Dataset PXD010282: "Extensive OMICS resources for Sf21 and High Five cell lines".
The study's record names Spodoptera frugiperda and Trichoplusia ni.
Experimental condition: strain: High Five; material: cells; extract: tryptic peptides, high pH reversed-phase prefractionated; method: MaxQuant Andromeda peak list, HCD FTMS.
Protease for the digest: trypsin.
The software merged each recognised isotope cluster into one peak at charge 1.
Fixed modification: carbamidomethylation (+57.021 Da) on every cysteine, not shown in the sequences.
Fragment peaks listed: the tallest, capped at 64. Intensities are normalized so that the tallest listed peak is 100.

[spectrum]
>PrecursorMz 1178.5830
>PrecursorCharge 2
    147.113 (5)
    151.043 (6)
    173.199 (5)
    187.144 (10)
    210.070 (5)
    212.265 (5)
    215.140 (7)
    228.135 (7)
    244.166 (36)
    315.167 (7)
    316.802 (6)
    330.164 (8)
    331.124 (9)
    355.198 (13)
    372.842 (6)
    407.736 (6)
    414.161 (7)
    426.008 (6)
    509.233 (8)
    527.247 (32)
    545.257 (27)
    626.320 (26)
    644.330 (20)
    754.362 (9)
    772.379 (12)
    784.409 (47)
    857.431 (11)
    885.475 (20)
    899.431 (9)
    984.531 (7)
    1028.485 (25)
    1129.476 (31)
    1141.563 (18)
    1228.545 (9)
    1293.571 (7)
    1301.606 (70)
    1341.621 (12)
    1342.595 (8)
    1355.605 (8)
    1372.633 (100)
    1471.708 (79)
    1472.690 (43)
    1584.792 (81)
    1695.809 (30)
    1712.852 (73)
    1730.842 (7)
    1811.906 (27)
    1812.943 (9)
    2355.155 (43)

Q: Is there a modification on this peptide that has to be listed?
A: No reportable modification.

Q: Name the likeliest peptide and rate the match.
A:
1. TLDSGAVQLVACIEDHQFQPK (confidence 99%)

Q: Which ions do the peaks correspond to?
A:
147.113 y1
244.166 y2
784.409 y6
899.431 y7
1028.485 y8
1141.563 y9
1301.606 y10
1372.633 y11
1471.708 y12
1584.792 y13
1712.852 y14
1811.906 y15
215.140 b2
330.164 b3
545.257 b6
644.330 b7
772.379 b8
885.475 b9
984.531 b10
355.198 y3-NH3
1355.605 y11-NH3
1695.809 y14-NH3
527.247 b6-H2O
626.320 b7-H2O
754.362 b8-H2O
187.144 a2
228.135 internal VQ
315.167 internal SGAV
331.124 internal DSGA

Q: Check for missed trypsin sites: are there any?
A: Missed cleavages: none.

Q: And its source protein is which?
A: F-actin-capping protein subunit alpha (LOC113502320, A0A7E5WH02, Trichoplusia ni), residues 150 to 170.

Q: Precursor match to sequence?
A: Theoretical m/z = 1178.5837, thus error = -0.6 ppm.